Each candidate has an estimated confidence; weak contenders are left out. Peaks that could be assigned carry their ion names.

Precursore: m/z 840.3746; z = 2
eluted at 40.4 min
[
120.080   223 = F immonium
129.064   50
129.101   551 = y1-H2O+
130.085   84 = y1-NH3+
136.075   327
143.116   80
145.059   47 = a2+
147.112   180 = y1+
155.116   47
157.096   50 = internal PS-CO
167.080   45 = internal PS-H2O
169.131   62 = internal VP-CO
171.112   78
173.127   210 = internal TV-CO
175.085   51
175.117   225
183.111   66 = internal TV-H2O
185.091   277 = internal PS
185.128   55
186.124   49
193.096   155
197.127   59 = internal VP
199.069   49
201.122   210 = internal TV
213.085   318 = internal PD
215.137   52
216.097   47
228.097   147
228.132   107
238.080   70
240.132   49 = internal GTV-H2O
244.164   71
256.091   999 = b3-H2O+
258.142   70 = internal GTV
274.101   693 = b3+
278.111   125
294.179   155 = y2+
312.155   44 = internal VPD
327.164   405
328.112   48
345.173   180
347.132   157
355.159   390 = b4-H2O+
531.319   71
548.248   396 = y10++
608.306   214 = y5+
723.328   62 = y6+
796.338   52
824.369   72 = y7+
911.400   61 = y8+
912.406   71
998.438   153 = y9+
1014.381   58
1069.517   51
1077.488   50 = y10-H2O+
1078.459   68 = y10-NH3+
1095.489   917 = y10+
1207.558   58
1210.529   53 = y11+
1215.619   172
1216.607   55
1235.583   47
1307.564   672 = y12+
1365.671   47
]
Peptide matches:
1. DGTVPDPSSTDNAEFK - high, 99%
Molecular formula: C70H106N18O30
Theoretical neutral mass: 1678.7322 Da
Error: +1.4 ppm
Share of listed intensity explained: 70%
Bond coverage: 11 of 15
Protein's organism: Phaeodactylum tricornutum
Precursor neutral mass: 1678.735 Da
Residues the ladder does not order: D1-T3, N12-E14

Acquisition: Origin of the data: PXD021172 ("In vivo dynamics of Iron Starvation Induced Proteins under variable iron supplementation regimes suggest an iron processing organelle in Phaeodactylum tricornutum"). The analysed material came from Phaeodactylum tricornutum. The sample: material: cells. Digestion protease: trypsin. Data were collected on Q Exactive Plus.